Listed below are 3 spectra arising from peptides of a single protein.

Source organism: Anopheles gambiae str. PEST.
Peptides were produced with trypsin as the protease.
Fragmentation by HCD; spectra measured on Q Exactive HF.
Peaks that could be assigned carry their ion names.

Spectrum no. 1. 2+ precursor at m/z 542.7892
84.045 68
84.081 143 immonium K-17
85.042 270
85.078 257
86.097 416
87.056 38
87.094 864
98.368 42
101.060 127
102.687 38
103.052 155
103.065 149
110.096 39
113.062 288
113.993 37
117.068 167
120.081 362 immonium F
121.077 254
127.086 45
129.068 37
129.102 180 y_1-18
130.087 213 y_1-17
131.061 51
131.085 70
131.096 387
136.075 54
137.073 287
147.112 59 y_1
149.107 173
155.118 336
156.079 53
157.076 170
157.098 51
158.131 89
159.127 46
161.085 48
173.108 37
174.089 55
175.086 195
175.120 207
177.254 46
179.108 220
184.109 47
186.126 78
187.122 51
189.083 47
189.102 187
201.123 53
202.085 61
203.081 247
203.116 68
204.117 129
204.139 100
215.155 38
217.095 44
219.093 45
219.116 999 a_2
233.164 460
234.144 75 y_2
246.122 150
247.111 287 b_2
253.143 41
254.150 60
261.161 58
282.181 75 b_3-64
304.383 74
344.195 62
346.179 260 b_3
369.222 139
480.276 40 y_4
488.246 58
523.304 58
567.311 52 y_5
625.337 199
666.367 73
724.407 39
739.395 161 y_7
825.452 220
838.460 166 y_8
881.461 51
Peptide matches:
#1 M(ox)VVTASFVSK 99%

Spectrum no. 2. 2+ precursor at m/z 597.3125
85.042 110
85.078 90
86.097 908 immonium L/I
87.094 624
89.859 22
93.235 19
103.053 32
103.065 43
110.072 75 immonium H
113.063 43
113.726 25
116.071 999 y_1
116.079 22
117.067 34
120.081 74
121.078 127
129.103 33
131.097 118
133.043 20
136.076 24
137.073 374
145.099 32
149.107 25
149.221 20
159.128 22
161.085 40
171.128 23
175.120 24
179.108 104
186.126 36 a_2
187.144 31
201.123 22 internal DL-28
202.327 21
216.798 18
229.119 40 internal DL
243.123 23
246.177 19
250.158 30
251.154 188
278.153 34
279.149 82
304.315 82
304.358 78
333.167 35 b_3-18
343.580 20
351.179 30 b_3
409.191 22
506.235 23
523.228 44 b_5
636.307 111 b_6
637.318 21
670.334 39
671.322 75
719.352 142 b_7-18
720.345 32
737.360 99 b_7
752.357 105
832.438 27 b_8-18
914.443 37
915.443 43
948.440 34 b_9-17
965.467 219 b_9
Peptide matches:
#1 NVHGDLTIDIP 99%

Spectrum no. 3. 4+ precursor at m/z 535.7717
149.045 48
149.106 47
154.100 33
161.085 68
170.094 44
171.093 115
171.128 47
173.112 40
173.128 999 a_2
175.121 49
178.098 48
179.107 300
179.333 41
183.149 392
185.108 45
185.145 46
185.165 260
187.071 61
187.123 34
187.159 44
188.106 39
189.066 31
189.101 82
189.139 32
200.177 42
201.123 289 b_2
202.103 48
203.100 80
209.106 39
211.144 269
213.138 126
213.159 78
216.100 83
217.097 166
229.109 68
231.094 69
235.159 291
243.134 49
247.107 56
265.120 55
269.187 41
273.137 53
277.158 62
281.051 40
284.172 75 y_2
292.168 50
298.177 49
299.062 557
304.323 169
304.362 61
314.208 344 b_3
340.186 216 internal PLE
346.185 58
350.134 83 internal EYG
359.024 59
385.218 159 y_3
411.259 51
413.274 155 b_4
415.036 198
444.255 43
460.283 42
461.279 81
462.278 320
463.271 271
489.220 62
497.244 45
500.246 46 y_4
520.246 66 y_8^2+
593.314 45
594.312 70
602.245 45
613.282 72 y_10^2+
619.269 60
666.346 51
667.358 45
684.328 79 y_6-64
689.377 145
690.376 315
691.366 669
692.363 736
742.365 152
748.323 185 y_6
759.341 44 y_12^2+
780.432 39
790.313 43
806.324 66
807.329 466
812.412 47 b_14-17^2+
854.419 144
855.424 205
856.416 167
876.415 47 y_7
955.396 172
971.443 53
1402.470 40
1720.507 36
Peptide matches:
#1 SIIVPLEYGEYKTM(ox)DTHK 99%

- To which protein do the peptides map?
  Transglutaminase (AGAP009099, D2K8K8).

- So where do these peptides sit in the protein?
  SIIVPLEYGEYKTMDTHK (607-624), MVVTASFVSK (725-734), NVHGDLTIDIP (738-748).

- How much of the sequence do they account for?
  The coverage comes to 39 of 748 residues, or 5%.